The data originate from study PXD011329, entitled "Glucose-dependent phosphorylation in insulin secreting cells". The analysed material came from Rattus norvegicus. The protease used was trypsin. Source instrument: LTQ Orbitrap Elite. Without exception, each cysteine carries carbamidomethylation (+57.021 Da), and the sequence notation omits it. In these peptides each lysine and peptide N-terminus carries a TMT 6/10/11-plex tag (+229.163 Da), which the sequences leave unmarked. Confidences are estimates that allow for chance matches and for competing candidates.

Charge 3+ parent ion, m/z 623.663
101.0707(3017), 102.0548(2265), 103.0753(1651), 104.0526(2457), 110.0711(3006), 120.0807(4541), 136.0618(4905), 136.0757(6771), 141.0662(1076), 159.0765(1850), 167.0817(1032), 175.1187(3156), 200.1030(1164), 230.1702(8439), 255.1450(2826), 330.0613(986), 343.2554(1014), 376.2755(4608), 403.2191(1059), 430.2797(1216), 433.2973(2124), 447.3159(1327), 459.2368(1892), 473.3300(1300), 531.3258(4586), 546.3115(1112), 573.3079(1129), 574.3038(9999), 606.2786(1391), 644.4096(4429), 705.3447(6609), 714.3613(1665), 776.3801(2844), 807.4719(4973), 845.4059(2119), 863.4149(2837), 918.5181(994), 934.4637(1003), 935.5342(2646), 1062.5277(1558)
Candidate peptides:
* ASGEMASAQYITAALR, 0.99
Modifications: only the fixed ones | Molecular formula: C77[13C]4H134N21[15N]O26S | Bonds covered: 10 of 15 | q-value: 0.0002 | Taxon: Rattus norvegicus | Observed mass: 1867.967 Da | Stretches of unproven order: A1-E4, A13-L15
Fragment ions:
101.0707: imm. Q
102.0548: imm. E
104.0526: imm. M
136.0757: imm. Y
141.0662: int(AS-H2O)
159.0765: int(AS)
175.1187: y1
200.1030: int(AQ)
230.1702: intact tag
430.2797: y4
531.3258: y5
546.3115: a4
574.3038: b4
644.4096: y6
705.3447: b5
776.3801: b6
807.4719: y7
845.4059: b7-H2O
863.4149: b7
918.5181: y8-NH3
934.4637: b8
935.5342: y8